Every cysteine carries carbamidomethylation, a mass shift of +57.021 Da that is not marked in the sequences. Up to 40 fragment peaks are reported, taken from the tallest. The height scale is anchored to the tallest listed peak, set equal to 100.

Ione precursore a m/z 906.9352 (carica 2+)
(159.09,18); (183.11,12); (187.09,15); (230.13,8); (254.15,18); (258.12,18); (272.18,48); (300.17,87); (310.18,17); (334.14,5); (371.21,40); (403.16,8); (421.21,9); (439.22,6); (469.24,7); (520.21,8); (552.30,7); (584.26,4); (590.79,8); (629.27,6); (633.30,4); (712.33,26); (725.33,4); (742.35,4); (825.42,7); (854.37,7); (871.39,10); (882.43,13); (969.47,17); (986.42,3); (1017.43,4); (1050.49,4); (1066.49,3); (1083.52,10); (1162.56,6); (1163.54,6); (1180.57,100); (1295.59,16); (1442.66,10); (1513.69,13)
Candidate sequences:
- IWAFDPNSGLCLEYK (confidence 0.99)
PTMs: only the fixed ones
Formula: C84H121N19O24S
Mass error: +0.3 ppm
Share of listed intensity explained: 85%
Cleavages seen: 12 of 14
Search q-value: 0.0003
Precursor neutral mass: 1811.856 Da
Stretches of unproven order: I1-W2, Y14-K15
Peak labels: 159.09 -> imm W; 230.13 -> internal WA-28; 258.12 -> internal WA; 272.18 -> a2; 300.17 -> b2; 310.18 -> y2; 334.14 -> internal AFD; 371.21 -> b3; 403.16 -> internal CLE; 421.21 -> y3-18; 439.22 -> y3; 469.24 -> internal PNSGL; 552.30 -> y4; 590.79 -> y10^2+; 629.27 -> internal PNSGLC; 633.30 -> b5; 712.33 -> y5; 825.42 -> y6; 882.43 -> y7; 969.47 -> y8; 1066.49 -> y9-17; 1083.52 -> y9; 1162.56 -> y10-18; 1163.54 -> y10-17; 1180.57 -> y10; 1295.59 -> y11; 1442.66 -> y12; 1513.69 -> y13

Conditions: The origin of the sample is Salmo salar. Sample details: material: blood plasma. Digestion of the proteins employed trypsin. Acquired on Q Exactive.